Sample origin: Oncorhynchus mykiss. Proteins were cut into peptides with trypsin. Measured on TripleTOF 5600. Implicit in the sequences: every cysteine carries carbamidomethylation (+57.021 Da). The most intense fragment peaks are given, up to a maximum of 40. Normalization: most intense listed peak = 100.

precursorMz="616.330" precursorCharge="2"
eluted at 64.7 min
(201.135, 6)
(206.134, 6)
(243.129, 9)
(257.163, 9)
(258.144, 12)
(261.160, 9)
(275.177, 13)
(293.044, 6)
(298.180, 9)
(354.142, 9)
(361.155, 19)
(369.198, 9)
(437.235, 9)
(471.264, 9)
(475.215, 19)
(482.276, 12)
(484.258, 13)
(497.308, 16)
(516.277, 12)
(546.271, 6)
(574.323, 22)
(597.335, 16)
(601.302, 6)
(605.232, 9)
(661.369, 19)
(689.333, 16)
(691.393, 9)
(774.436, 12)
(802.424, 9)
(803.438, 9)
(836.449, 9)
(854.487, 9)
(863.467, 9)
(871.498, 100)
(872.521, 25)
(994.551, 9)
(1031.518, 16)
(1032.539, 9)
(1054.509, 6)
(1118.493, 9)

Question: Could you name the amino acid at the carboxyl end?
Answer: Lysine (K).

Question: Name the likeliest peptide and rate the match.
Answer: SLCPISWIQK, probability 0.99

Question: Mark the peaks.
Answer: 275.18 y2 +QK; 574.32 y4 +WI; 661.37 y5 +S; 774.44 y6 +I; 871.50 y7 +P; 1031.52 y8 +C; 516.28 y8++; 361.16 b3 +SLC; 258.14 y2-NH3; 854.49 y7-NH3; 484.26 internal-LCPI; 597.34 internal-PISWI

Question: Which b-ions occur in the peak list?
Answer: b3.

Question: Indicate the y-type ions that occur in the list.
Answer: y2, y4, y5, y6, y7 and y8.

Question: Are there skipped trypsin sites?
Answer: Missed sites: 0.